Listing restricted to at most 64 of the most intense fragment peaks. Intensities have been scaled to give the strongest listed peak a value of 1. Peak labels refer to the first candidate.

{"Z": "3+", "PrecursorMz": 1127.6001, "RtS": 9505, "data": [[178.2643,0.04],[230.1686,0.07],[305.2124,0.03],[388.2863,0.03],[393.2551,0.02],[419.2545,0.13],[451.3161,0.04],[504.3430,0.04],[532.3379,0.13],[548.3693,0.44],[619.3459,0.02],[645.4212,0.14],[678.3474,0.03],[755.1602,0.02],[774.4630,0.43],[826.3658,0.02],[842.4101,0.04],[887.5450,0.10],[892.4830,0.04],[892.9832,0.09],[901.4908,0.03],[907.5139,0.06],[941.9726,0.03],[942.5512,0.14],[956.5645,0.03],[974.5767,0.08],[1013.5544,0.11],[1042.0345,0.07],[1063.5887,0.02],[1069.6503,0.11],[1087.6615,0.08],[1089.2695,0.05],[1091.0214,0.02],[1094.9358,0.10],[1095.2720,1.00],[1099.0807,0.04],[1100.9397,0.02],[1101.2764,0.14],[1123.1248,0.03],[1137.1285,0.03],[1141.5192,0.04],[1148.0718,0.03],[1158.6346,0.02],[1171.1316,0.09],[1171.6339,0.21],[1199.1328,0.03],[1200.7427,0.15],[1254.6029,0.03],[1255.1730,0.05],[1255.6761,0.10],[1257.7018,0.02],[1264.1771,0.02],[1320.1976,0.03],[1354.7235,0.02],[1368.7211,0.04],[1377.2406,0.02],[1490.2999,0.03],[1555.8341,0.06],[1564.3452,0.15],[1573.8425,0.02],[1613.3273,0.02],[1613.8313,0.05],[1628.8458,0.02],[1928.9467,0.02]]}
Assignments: 548.3693 is y2, 774.4630 is b4, 1171.6339 is b19-H3PO4++ 13C, 1200.7427 is b8, 942.5512 is y6, 645.4212 is b3, 419.2545 is b1, 532.3379 is b2, 1069.6503 is b7-H2O, 1013.5544 is b16++, 1255.6761 is b21-H3PO4++ 13C, 1094.9358 is precursor-H3PO4+++, 887.5450 is b5, 1171.1316 is b19-H3PO4++, 974.5767 is b6, 1087.6615 is b7, 1042.0345 is y17-H3PO4++, 907.5139 is b14++, 1255.1730 is b21-H3PO4++, 451.3161 is y1, 892.4830 is y14-H3PO4++, 504.3430 is a2, 956.5645 is b6-H2O, 305.2124 is whole tag, 678.3474 is y9++, 1091.0214 is y17++, 1158.6346 is y8-H3PO4, 1257.7018 is y9-H3PO4
Sequences that fit:
  (+304.21)-NLIELSLLPSDTGRPDVFS(+79.97)PAPEPK(+304.21) (95%)
Molecular formula: C137[13C]14H245N32[15N]4O48P | Calculated mass: 3379.7926 Da | Precursor mass error: -4.2 ppm | Explained intensity: 56% | Backbone bonds with an ion: 13 of 24 | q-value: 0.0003 | Precursor neutral mass: 3379.778 Da

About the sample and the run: Conditions of this sample: fraction: 6. The digesting enzyme was trypsin. Method used for fragmentation: HCD.